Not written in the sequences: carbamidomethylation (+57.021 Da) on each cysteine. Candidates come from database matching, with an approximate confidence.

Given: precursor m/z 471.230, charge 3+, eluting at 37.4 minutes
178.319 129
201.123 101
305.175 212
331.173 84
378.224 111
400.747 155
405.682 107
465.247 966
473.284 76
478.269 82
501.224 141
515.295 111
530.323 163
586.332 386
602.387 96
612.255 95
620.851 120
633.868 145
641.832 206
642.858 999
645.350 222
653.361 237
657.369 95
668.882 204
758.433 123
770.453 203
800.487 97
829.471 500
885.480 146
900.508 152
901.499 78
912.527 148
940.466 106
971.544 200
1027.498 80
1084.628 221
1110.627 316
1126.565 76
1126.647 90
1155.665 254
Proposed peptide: LRTEGDMMLAM[+15.9949]K
P(correct): 0.50
Could also be: another sequence or form, probability 0.50
Assignments: 478.269 (y4+)

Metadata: The sample: organism: Homo sapiens; method: Orbitrap Fusion Lumos, trypsin digest, EThcD. Protein digestion was performed with trypsin. Fragmentation type: EThcD.